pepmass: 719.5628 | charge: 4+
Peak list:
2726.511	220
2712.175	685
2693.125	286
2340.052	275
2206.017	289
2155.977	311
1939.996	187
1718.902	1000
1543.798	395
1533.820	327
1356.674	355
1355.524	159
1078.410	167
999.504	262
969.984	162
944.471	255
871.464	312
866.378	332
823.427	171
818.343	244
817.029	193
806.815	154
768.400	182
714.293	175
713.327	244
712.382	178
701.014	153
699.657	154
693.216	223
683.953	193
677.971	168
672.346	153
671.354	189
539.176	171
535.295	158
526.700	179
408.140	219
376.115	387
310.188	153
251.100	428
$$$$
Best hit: YDMEMGEKQDEYEDLESIHKEEK (very likely, 90%)
Elemental formula: C121H183N29O48S2; Precursor mass error: +0.3 ppm; Explained intensity: 30%; Protein match: Dynein regulatory complex protein 10 (Iqcd, Q9D3V1); Protein positions: 334-356; Precursor neutral mass: 2874.222 Da; Order not fixed by the main ion series: M3-E4, G6-Y12, E13-L15, E16-K23
Explained peaks:
* 251.100 = a2
* 376.115 = internal-DME
* 408.140 = internal-DEY
* 539.176 = b4
* 866.378 = y21³⁺
* 999.504 = y8
* 1356.674 = y11
* 2206.017 = y18
* 2712.175 = y22

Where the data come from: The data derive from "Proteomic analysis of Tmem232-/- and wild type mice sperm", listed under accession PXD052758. Organism of origin: Mus musculus. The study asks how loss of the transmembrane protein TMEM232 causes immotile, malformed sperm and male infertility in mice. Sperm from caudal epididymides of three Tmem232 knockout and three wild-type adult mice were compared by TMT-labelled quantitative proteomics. Sample details: material: sperm from caudal epididymis; time: 8 weeks old; multiplexed genotypes: Tmem232 knockout and wild type. Peptides were generated by digestion with trypsin. Mass spectrometer: timsTOF Pro. The software merged each recognised isotope cluster into one peak at charge 1.